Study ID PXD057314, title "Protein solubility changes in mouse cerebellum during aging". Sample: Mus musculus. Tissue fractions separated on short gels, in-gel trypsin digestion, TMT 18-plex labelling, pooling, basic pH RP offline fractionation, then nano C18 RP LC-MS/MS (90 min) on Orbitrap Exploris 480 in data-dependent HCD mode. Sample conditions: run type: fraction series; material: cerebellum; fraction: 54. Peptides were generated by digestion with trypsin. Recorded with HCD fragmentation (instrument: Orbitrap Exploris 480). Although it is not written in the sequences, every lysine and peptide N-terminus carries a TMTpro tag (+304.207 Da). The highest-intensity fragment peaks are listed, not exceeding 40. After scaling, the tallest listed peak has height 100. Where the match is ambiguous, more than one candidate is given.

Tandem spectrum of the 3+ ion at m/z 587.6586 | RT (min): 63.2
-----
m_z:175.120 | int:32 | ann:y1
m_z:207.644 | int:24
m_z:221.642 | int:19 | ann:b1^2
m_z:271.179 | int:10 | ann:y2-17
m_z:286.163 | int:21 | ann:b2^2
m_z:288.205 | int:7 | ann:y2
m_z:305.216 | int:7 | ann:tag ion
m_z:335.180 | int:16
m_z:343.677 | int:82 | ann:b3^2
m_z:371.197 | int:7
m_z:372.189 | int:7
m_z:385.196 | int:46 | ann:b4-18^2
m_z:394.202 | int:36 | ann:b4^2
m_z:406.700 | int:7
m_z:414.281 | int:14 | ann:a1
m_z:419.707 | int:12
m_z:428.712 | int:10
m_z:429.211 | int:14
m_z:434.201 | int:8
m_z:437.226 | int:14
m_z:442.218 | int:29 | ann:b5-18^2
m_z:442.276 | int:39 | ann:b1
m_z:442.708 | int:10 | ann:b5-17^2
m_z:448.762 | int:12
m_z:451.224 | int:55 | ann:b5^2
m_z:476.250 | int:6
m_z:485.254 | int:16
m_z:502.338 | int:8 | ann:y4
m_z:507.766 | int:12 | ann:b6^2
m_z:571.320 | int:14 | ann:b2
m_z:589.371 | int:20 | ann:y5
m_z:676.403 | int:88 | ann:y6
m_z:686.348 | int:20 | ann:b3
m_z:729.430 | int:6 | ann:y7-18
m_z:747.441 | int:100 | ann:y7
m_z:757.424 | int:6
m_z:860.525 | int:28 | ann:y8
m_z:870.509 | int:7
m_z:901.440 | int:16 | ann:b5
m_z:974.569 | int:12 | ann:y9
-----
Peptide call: HEDTNLASSTLLR
Estimated probability: 75%
Other candidates: HEDTNLASSTILR (20%)
The I/L forms fit the peaks equally well.
Precursor neutral mass: 1759.954 Da